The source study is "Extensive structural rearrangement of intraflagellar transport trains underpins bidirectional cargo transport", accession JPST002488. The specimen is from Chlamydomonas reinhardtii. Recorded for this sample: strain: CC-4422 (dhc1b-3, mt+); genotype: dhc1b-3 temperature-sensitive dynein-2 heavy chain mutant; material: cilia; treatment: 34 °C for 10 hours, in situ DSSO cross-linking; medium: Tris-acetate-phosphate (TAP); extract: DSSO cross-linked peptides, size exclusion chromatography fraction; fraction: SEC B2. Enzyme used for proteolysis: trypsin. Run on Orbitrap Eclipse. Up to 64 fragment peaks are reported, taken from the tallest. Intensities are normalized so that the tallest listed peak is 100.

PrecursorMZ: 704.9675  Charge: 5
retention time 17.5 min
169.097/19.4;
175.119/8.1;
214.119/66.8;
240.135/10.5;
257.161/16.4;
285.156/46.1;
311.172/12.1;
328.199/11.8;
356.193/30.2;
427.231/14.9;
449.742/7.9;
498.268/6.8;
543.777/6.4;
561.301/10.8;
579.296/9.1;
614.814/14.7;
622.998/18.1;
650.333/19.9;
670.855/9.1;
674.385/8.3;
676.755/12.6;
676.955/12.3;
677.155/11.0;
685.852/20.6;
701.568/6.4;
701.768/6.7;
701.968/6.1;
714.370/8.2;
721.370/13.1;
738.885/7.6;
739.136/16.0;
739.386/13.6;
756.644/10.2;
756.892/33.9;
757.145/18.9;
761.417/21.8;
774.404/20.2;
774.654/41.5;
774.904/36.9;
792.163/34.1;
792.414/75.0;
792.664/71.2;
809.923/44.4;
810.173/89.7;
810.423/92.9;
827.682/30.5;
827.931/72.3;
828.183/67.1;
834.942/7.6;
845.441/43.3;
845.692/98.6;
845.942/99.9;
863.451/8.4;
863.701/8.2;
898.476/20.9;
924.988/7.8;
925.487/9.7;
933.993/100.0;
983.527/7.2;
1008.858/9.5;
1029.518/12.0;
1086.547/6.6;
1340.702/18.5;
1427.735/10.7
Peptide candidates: {"AAAAAAAAGAAHAAKNEHVPTLQSPTLMHSLGTLDR": "90%"}
Mods: none
Molecular formula: C150H246N48O48S
Precursor error: +0.2 ppm
Share of listed intensity explained: 33%
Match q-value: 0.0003
Taxon: Chlamydomonas reinhardtii
Neutral mass: 3519.801 Da
Stretches of unproven order: A8-V19, P20-T21, P25-L27, G32-D35
Assignments: 175.12 (y1+ +R), 561.30 (y5+), 674.39 (y6+ +L), 761.42 (y7+ +S), 898.48 (y8+ +H), 449.74 (y8++), 1029.52 (y9+ +M), 1340.70 (y12+ +PTL), 670.86 (y12++), 1427.74 (y13+ +S), 714.37 (y13++), 834.94 (y15++ +LQ), 933.99 (y17++ +PT), 623.00 (y17+++), 214.12 (b3+ +AAA), 285.16 (b4+ +A), 356.19 (b5+ +A), 427.23 (b6+ +A), 498.27 (b7+ +A), 827.93 (b19++), 983.53 (b22++ +PTL), 924.99 (y17-H2O++), 925.49 (y17-NH3++), 257.16 (a4+), 328.20 (a5+), 701.57 (p-NH3^5), 701.77 (p-NH3^5 isotope), 701.97 (p-NH3^5 2nd isotope)